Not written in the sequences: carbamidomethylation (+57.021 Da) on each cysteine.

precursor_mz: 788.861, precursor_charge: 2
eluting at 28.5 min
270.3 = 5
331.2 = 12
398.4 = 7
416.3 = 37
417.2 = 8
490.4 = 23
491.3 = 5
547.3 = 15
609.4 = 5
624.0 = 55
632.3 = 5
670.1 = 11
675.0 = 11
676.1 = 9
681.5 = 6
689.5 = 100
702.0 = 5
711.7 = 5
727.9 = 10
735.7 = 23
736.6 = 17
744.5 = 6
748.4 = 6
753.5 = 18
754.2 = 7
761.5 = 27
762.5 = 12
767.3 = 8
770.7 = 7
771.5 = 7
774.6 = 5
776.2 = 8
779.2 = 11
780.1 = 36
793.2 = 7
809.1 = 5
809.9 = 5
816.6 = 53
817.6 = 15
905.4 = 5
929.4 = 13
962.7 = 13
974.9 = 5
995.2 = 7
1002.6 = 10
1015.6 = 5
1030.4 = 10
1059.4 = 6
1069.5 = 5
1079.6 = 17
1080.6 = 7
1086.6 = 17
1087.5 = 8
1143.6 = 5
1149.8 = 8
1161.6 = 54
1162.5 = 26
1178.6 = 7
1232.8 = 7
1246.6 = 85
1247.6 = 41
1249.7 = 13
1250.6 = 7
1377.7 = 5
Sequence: AQMPFGEPTAMPGDK, 99%
Mods: none; Molecular formula: C68H105N17O22S2; Bonds covered: 8 of 14; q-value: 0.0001; Order not shown by the fragments: P4-F5, P8-A10, P12-K15
Annotated peaks:
270.3 = 5 <?>
331.2 = 12 <b3>
398.4 = 7 <y4-H2O>
416.3 = 37 <y4>
417.2 = 8 <y4 isotope>
490.4 = 23 <?>
491.3 = 5 <?>
547.3 = 15 <y5>
609.4 = 5 <?>
624.0 = 55 <y12 2+>
632.3 = 5 <b6>
670.1 = 11 <?>
675.0 = 11 <?>
676.1 = 9 <?>
681.5 = 6 <?>
689.5 = 100 <y13 2+>
702.0 = 5 <?>
711.7 = 5 <?>
727.9 = 10 <?>
735.7 = 23 <?>
736.6 = 17 <?>
744.5 = 6 <?>
748.4 = 6 <?>
753.5 = 18 <y14 2+>
754.2 = 7 <?>
761.5 = 27 <b7>
762.5 = 12 <b7 isotope>
767.3 = 8 <?>
770.7 = 7 <?>
771.5 = 7 <?>
774.6 = 5 <?>
776.2 = 8 <?>
779.2 = 11 <?>
780.1 = 36 <prec-H2O 2+>
793.2 = 7 <?>
809.1 = 5 <?>
809.9 = 5 <?>
816.6 = 53 <y8>
817.6 = 15 <y8 isotope>
905.4 = 5 <?>
929.4 = 13 <?>
962.7 = 13 <?>
974.9 = 5 <?>
995.2 = 7 <?>
1002.6 = 10 <y10>
1015.6 = 5 <?>
1030.4 = 10 <b10>
1059.4 = 6 <?>
1069.5 = 5 <?>
1079.6 = 17 <?>
1080.6 = 7 <?>
1086.6 = 17 <?>
1087.5 = 8 <?>
1143.6 = 5 <b11-H2O>
1149.8 = 8 <?>
1161.6 = 54 <b11>
1162.5 = 26 <b11 isotope>
1178.6 = 7 <?>
1232.8 = 7 <?>
1246.6 = 85 <y12>
1247.6 = 41 <y12 isotope>
1249.7 = 13 <?>
1250.6 = 7 <?>
1377.7 = 5 <y13>

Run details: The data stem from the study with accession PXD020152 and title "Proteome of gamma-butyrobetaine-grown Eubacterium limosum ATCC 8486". The biological source of the sample is Eubacterium limosum. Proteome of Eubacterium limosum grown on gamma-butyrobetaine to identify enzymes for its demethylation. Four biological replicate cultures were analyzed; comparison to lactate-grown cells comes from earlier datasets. Conditions of this sample: strain: ATCC 8486; genome: CP019962.1; material: cells; treatment: gamma-butyrobetaine as growth substrate; dose: 50 mM; medium: defined anaerobic low salt medium. Protein cleavage by trypsin. Acquisition instrument: Orbitrap Fusion. Fragments were measured at unit resolution, so match them within 0.5 m/z.